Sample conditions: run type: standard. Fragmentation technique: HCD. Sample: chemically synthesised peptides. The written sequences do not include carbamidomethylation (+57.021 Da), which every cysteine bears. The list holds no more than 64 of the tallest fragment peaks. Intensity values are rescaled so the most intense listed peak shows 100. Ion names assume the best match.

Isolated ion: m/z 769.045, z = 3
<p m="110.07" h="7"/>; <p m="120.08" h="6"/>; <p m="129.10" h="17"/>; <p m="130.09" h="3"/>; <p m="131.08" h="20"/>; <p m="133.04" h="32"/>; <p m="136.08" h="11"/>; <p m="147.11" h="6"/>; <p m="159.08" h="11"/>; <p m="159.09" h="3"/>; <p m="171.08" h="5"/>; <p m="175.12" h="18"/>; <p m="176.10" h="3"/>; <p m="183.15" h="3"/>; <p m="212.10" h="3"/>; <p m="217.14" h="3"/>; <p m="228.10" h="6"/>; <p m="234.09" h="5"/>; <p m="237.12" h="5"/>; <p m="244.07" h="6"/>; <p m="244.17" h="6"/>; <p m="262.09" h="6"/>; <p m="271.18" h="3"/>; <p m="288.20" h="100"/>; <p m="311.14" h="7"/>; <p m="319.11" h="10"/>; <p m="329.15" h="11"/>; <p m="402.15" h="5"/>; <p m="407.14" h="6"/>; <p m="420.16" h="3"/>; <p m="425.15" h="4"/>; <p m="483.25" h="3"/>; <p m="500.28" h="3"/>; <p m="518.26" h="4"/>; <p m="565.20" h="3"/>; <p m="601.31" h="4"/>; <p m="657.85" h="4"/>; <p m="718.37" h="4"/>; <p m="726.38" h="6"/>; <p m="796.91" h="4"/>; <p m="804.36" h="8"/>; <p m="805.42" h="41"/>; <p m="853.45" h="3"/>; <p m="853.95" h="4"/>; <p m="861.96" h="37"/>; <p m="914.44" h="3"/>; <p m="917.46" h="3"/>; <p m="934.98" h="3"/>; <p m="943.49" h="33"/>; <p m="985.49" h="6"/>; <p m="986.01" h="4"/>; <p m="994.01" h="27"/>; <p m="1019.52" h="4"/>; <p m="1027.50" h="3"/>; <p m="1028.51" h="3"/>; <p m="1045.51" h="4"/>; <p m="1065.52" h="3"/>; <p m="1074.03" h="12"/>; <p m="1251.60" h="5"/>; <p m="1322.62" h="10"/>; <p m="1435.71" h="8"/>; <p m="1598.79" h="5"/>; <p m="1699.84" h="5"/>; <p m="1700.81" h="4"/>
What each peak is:
175.12	y1
288.20	y2
500.28	y4
804.36	y7
917.46	y8
1045.51	y9
601.31	y10(2+)
657.85	y11(2+)
726.38	y12(2+)
805.42	y14(2+)
861.96	y15(2+)
943.49	y16(2+)
994.01	y17(2+)
1074.03	y18(2+)
159.08	b2
319.11	b3
420.16	b4
271.18	y2-17
483.25	y4-17
1027.50	y9-18
796.91	y14-17(2+)
853.45	y15-17(2+)
934.98	y16-17(2+)
985.49	y17-17(2+)
1065.52	y18-17(2+)
402.15	b4-18
565.20	b5-18
1700.81	b15-18
131.08	a2
234.09	internal CT-28
244.07	internal CT-18
262.09	internal CT
110.07	imm(H)
133.04	imm(C(cam))
136.08	imm(Y)
853.95	y15-17(2+) 13C
Suggested sequence: SACTYLASHLRQLGCSPDLR
Reliability: 99%
Modified residues: only the fixed ones
Formula: C96H157N31O31S2
Intensity explained: 75%
Measured neutral mass: 2304.113 Da